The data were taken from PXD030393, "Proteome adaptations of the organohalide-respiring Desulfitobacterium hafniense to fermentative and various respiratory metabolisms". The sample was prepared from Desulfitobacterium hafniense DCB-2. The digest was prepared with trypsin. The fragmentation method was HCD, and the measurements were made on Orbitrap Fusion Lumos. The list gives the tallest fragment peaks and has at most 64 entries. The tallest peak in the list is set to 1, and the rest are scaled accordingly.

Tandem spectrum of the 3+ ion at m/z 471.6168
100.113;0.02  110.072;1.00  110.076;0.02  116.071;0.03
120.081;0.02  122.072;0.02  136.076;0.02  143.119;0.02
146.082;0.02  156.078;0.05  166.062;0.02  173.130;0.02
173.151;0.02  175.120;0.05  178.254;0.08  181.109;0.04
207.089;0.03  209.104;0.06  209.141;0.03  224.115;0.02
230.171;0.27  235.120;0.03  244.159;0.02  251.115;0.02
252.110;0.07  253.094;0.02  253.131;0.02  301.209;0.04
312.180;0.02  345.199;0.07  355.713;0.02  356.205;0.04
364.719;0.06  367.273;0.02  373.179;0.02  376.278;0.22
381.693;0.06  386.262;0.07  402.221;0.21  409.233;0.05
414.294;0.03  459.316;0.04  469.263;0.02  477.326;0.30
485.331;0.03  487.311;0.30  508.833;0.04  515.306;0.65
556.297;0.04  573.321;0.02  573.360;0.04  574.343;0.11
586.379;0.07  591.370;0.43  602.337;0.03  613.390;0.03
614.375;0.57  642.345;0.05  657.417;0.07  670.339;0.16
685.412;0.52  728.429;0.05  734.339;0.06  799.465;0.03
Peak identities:
m/z 376.278: y1 +K(+229.16)
m/z 477.326: y2 +T
m/z 591.370: y3 +N
m/z 728.429: y4 +H
m/z 364.719: y4^2
m/z 799.465: y5 +A
m/z 345.199: b1 +(+229.16)-D
m/z 402.221: b2 +G
m/z 515.306: b3 +I
m/z 614.375: b4 +V
m/z 685.412: b5 +A
m/z 459.316: y2-18
m/z 573.360: y3-18
m/z 574.343: y3-17
m/z 355.713: y4-18^2
m/z 356.205: y4-17^2
m/z 487.311: a3
m/z 586.379: a4
m/z 657.417: a5
m/z 181.109: internal-AH-28
m/z 209.104: internal-AH
m/z 224.115: internal-HN-28
m/z 252.110: internal-HN
m/z 110.072: immonium H
m/z 230.171: tag ion
Proposed sequence: (+229.16)-DGIVAHNTK(+229.16)
Reliability: 0.99
Modifications: a TMT 6/10/11-plex tag on the N-terminus and a TMT 6/10/11-plex tag on K9
Calculated monoisotopic mass: 1411.8189 Da
Precursor mass error: +6.8 ppm
Share of listed intensity explained: 79%
Backbone bonds with an ion: 8 of 8
Protein: 4Fe-4S ferredoxin iron-sulfur binding domain protein (Dhaf_3360, B8G2M8)
Position in protein: 124-132
Protein's organism: Desulfitobacterium hafniense
Order not shown by the fragments: none